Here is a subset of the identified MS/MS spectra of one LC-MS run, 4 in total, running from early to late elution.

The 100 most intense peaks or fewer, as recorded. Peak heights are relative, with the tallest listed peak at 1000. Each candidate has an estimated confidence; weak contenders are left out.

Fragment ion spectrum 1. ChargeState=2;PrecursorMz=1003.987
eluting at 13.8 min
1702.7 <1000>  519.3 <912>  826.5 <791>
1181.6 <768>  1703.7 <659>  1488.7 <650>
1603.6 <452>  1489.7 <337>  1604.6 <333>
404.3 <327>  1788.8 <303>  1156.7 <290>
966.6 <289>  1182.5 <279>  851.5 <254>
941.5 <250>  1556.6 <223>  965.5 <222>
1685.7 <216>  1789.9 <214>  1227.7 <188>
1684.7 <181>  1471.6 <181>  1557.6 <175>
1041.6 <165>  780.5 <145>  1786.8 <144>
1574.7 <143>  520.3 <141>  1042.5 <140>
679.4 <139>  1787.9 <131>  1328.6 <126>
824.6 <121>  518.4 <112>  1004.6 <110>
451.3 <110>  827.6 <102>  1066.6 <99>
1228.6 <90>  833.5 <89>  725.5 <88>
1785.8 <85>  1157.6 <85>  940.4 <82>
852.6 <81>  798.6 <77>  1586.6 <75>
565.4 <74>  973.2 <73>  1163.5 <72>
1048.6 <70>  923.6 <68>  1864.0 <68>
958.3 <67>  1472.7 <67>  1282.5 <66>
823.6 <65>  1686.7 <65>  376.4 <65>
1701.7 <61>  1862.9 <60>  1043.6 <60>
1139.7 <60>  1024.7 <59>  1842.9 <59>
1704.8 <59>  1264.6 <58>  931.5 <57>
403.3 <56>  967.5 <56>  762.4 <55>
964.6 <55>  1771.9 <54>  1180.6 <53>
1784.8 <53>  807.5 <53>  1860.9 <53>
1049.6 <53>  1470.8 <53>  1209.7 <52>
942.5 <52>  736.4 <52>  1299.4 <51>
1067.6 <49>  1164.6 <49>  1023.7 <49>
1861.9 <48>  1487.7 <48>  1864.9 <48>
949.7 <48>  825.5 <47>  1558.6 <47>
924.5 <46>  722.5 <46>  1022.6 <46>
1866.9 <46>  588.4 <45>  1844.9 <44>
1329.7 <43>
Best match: [+304.2054]-VDC[+57.0215]TANTN[+0.9840]TC[+57.0215]NK[+304.2054], very high
Marked peaks: 376.4 [a1], 404.3 [b1], 451.3 [y1], 519.3 [b2], 520.3 [b2 isotope], 565.4 [y2], 679.4 [b3], 725.5 [y3], 762.4 [b4-H2O], 780.5 [b4], 826.5 [y4], 827.6 [y4 isotope], 833.5 [b5-H2O], 851.5 [b5], 852.6 [b5 isotope], 923.6 [y5-H2O], 941.5 [y5], 942.5 [y5 isotope], 965.5 [b6], 1024.7 [y6-H2O], 1042.5 [y6], 1043.6 [y6 isotope], 1048.6 [b7-H2O], 1066.6 [b7], 1067.6 [b7 isotope], 1139.7 [y7-NH3], 1156.7 [y7], 1157.6 [y7 isotope], 1163.5 [b8-H2O], 1181.6 [b8], 1182.5 [b8 isotope], 1209.7 [y8-H2O], 1227.7 [y8], 1228.6 [y8 isotope], 1264.6 [b9-H2O], 1282.5 [b9], 1328.6 [y9], 1329.7 [y9 isotope], 1470.8 [y10-H2O], 1471.6 [y10-NH3], 1472.7 [y10-NH3 isotope], 1488.7 [y10], 1489.7 [y10 isotope], 1556.6 [b11], 1557.6 [b11 isotope], 1586.6 [y11-NH3], 1603.6 [y11], 1604.6 [y11 isotope]

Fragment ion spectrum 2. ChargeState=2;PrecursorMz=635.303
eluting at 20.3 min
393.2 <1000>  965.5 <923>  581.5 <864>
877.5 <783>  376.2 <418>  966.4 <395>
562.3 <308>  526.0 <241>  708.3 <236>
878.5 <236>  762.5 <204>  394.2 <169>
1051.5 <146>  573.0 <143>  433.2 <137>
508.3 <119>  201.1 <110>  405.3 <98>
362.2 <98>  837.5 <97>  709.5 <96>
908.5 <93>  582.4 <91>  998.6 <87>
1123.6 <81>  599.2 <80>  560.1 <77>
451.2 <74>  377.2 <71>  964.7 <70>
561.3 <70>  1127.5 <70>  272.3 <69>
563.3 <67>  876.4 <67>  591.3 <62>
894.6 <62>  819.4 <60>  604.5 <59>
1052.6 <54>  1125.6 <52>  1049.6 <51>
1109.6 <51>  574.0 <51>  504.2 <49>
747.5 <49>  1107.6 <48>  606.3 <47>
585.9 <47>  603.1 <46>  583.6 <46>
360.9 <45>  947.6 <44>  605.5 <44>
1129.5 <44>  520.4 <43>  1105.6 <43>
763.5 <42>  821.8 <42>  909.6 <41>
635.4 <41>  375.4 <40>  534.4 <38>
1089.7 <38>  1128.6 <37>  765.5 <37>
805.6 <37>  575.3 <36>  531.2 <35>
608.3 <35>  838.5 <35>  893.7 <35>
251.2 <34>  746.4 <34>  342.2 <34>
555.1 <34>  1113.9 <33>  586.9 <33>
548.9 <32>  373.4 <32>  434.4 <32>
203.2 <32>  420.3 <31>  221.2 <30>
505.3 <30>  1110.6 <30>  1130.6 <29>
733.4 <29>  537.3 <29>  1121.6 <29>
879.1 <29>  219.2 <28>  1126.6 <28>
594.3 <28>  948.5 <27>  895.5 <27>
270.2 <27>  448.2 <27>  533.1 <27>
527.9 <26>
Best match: [+304.2054]-GAEAEDW[+31.9898]R, high
Marked peaks: 362.2 [b1], 376.2 [y2-NH3], 377.2 [y2-NH3 isotope], 393.2 [y2], 394.2 [y2 isotope], 405.3 [a2], 433.2 [b2], 434.4 [b2 isotope], 508.3 [y3], 534.4 [a3], 562.3 [b3], 563.3 [b3 isotope], 708.3 [y5], 709.5 [y5 isotope], 762.5 [b5], 763.5 [b5 isotope], 819.4 [y6-H2O], 837.5 [y6], 838.5 [y6 isotope], 877.5 [b6], 878.5 [b6 isotope], 908.5 [y7], 909.6 [y7 isotope]

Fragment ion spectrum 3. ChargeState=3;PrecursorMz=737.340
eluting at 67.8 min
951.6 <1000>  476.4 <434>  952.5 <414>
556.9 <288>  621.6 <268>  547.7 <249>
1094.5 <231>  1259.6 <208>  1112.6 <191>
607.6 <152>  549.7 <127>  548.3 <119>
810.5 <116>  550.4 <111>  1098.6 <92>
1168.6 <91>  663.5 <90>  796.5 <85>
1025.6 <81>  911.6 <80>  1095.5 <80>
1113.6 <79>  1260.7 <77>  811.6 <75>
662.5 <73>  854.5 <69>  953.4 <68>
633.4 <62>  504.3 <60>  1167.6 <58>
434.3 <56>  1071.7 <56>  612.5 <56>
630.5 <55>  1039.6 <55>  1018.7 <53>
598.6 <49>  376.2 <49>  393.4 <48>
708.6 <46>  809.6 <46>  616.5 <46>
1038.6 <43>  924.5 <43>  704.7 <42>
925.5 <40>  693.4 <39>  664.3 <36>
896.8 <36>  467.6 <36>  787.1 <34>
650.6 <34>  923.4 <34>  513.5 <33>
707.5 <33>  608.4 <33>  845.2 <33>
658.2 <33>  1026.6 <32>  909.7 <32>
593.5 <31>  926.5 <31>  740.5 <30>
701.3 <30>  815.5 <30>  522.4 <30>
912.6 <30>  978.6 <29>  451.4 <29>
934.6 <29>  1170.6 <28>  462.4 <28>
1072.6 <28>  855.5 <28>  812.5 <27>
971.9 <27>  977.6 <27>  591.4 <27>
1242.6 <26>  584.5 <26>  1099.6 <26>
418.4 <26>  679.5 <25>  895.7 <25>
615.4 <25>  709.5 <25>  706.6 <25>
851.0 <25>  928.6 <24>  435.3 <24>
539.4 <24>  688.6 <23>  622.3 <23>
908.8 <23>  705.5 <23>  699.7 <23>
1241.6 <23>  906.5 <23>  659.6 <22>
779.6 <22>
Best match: [+304.2054]-AQEYDNSFPNW[+31.9898]EFAR, high
Marked peaks: 393.4 [y3], 476.4 [a2 or y7++], 522.4 [y4], 549.7 [y8++], 556.9 [b7++], 615.4 [b3-H2O], 621.6 [b8-H2O++], 633.4 [b3], 796.5 [b4], 854.5 [y6], 855.5 [y6 isotope], 911.6 [b5], 912.6 [b5 isotope], 951.6 [y7], 952.5 [y7 isotope], 1025.6 [b6], 1026.6 [b6 isotope], 1094.5 [b7-H2O], 1098.6 [y8], 1099.6 [y8 isotope], 1112.6 [b7], 1113.6 [b7 isotope], 1168.6 [y9-NH3], 1259.6 [b8], 1260.7 [b8 isotope]

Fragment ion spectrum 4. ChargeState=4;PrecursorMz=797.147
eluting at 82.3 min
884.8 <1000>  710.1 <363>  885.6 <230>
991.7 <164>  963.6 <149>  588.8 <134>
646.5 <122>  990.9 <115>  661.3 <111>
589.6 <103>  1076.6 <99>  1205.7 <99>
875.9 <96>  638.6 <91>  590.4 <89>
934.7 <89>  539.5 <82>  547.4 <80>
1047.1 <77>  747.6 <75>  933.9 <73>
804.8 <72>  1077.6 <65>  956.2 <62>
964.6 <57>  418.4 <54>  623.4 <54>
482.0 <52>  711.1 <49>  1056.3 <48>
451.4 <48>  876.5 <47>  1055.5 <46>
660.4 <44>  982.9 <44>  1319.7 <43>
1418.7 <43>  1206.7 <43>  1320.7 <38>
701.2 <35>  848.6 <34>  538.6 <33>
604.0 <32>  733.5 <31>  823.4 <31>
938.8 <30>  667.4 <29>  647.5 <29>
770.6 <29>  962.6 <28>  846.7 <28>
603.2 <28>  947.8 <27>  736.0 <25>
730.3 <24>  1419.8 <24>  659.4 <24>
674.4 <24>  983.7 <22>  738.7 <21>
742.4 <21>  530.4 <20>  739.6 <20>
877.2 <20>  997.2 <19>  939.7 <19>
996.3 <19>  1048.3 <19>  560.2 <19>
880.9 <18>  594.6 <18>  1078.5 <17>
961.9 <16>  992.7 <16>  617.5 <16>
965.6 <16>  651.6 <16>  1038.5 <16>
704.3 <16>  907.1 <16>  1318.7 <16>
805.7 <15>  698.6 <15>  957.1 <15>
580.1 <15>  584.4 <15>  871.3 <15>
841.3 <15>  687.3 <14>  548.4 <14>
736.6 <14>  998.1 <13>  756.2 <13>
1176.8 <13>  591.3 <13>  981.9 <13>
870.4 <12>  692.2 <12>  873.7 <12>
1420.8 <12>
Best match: [+304.2054]-LEVSDDLENVC[+57.0215]NW[+31.9898]VVDTC[+57.0215]LHK[+304.2054], high
Marked peaks: 418.4 [b1], 451.4 [y1], 539.5 [y6++], 547.4 [b2], 548.4 [b2 isotope], 588.8 [y7++], 638.6 [y8++], 646.5 [b3], 647.5 [b3 isotope], 661.3 [y13+++], 710.1 [b10++], 733.5 [b4], 848.6 [b5], 875.9 [y11-NH3++ or y11-H2O++], 884.8 [y11++], 933.9 [y12++], 956.2 [b13++], 962.6 [y5], 963.6 [b6], 964.6 [b6 isotope], 990.9 [y13++], 1076.6 [b7], 1205.7 [b8], 1206.7 [b8 isotope], 1319.7 [b9], 1320.7 [b9 isotope], 1418.7 [b10], 1419.8 [b10 isotope]

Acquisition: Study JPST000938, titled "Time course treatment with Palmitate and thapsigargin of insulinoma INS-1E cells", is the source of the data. The sample derives from Rattus rattus. Protein digestion was performed with trypsin. The instrument was LTQ Orbitrap Velos, and the fragmentation method was CID. Low-resolution MS/MS; allow 0.5 m/z on fragment masses.